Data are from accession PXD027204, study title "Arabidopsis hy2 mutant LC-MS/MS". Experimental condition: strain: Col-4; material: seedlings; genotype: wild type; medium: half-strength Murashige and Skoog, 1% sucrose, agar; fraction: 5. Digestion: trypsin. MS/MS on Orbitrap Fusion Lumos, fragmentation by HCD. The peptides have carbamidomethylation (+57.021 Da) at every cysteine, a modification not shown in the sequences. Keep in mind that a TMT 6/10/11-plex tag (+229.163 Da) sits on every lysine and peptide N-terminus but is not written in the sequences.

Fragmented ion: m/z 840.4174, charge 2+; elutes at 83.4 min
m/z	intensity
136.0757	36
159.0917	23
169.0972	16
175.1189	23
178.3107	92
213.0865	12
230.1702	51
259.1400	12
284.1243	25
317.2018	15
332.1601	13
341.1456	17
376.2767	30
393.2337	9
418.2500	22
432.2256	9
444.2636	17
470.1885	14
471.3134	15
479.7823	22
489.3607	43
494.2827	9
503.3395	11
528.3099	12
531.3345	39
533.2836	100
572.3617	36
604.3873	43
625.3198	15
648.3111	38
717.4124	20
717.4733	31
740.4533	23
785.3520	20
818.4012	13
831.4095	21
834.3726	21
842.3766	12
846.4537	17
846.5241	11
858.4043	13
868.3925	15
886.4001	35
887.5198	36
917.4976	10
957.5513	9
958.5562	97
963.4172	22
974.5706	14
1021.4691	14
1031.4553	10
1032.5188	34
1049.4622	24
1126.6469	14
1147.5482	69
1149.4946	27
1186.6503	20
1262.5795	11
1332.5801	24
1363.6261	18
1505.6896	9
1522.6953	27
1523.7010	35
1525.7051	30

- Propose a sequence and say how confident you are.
  STLWEADDWATR
Confidence: 99%

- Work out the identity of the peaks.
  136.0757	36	?
159.0917	23	immonium W
169.0972	16	?
175.1189	23	y1
178.3107	92	?
213.0865	12	?
230.1702	51	cleaved tag
259.1400	12	y2-NH3
284.1243	25	?
317.2018	15	b1
332.1601	13	?
341.1456	17	?
376.2767	30	?
393.2337	9	?
418.2500	22	b2
432.2256	9	?
444.2636	17	?
470.1885	14	?
471.3134	15	?
479.7823	22	?
489.3607	43	?
494.2827	9	?
503.3395	11	a3
528.3099	12	?
531.3345	39	b3
533.2836	100	y4
572.3617	36	?
604.3873	43	?
625.3198	15	?
648.3111	38	y5
717.4124	20	b4
717.4733	31	?
740.4533	23	?
785.3520	20	?
818.4012	13	?
831.4095	21	parent-H2O^2
834.3726	21	y7
842.3766	12	?
846.4537	17	b5
846.5241	11	?
858.4043	13	?
868.3925	15	?
886.4001	35	?
887.5198	36	?
917.4976	10	b6
957.5513	9	?
958.5562	97	?
963.4172	22	y8
974.5706	14	?
1021.4691	14	?
1031.4553	10	?
1032.5188	34	b7
1049.4622	24	?
1126.6469	14	?
1147.5482	69	b8
1149.4946	27	y9
1186.6503	20	?
1262.5795	11	y10
1332.5801	24	?
1363.6261	18	y11
1505.6896	9	?
1522.6953	27	?
1523.7010	35	?
1525.7051	30	?

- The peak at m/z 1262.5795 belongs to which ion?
  Peak m/z 1262.5795 -> y10: the last 10 residues (LWEADDWATR), charge 1+.